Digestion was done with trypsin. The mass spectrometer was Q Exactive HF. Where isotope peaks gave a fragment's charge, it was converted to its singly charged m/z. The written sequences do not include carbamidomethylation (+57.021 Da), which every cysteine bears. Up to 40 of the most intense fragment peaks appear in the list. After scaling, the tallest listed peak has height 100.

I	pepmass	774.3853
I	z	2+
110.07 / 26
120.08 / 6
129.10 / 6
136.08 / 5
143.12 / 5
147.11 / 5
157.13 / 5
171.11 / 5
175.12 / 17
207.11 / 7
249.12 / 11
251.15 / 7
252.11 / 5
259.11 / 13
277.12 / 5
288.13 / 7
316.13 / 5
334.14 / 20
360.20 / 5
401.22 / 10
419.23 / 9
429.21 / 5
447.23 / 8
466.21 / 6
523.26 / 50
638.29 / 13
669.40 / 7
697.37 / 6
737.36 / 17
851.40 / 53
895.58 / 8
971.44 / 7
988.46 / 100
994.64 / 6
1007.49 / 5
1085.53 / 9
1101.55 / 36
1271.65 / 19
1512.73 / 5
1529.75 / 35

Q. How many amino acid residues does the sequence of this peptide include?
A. The peptide has 13 residues.

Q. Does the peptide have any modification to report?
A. No reportable modification.

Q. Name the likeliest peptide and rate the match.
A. EFGLLHNVDYGQR
Confidence: secure, 99%
Lower-ranked matches: -

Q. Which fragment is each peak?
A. 988.46 is y8, 851.40 is y7, 523.26 is y4, 1101.55 is y9, 110.07 is H immonium, 334.14 is b3, 1271.65 is y11, 175.12 is y1, 737.36 is y6, 638.29 is y5, 259.11 is b2-H2O, 249.12 is a2, 419.23 is a4, 447.23 is b4, 971.44 is y8-NH3, 251.15 is LH internal, 697.37 is b6, 466.21 is HNVD internal, 120.08 is F immonium, 136.08 is Y immonium, 316.13 is b3-H2O, 360.20 is y3, 1007.49 is b9-H2O, 277.12 is b2, 429.21 is b4-H2O, 171.11 is GL internal, 143.12 is GL-CO internal, 252.11 is HN internal

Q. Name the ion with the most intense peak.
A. Ion y8 is the peak at m/z 988.46: the last 8 residues (HNVDYGQR), charge 1+.

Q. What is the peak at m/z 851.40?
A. m/z 851.40 is labelled y7, which refers to the last 7 residues (NVDYGQR), charge 1+.

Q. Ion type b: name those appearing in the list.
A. b2, b3, b4 and b6.